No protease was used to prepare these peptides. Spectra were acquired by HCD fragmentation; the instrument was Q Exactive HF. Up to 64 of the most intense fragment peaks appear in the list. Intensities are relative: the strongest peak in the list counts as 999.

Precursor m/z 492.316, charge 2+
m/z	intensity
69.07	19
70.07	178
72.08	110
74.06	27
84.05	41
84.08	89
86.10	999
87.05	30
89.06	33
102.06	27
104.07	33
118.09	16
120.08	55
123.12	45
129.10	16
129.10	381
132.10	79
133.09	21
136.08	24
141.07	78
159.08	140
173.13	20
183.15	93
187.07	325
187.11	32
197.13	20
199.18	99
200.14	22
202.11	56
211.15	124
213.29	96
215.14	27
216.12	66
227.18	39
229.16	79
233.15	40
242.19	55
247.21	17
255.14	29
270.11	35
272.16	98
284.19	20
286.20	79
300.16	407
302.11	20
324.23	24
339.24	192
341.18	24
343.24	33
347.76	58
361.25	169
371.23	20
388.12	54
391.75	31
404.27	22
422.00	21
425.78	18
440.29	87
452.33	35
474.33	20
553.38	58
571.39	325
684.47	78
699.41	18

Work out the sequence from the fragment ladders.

Taking the precursor at m/z 492.316 with its charge of 2+, we get a neutral mass of 982.617 Da.

With water plus a proton (19.018) as the starting point, the y ladder from the C-terminus reads:
y1 132.10: +113.08 = L/I
y2 233.15: +101.05 = T
y3 361.25: +128.10 = K
y4 474.33: +113.08 = L/I
y5 571.39: +97.06 = P
y6 684.47: +113.08 = L/I
Delta (MH+ - last y): 299.15 = possibly L/I + W (order not shown)

b series from the N-terminal end, starting value H+ (1.007):
b(n) 187.07: +186.06 = possibly W, or A + D, or E + G (order not shown)
b(n) 300.16: +113.09 = L/I

These steps get as far as <186.06>LLPLKTL, leaving the gaps open. L = Leu or Ile.

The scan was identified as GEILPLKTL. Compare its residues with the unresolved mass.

GE accounts for the 186.06 gap (calc. 186.064).
Whole peptide: calculated 982.606 Da, measured 982.617.

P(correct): 99%
Marked peaks: [(132.10, "y1+"), (233.15, "y2+"), (361.25, "y3+"), (474.33, "y4+"), (571.39, "y5+"), (286.20, "y5++"), (684.47, "y6+"), (187.07, "b2+"), (300.16, "b3+"), (215.14, "y2-H2O+"), (343.24, "y3-H2O+"), (229.16, "y4-NH3++"), (553.38, "y5-H2O+"), (159.08, "a2+"), (272.16, "a3+"), (183.15, "internal-LP-CO"), (199.18, "internal-IL-CO"), (211.15, "internal-LP"), (227.18, "internal-IL"), (242.19, "internal-LK"), (324.23, "internal-ILP"), (339.24, "internal-PLK"), (440.29, "internal-PLKT"), (452.33, "internal-LPLK"), (70.07, "imm. P"), (74.06, "imm. T"), (84.05, "imm. E-H2O"), (84.08, "imm. K-NH3"), (86.10, "imm. L/I"), (102.06, "imm. E")]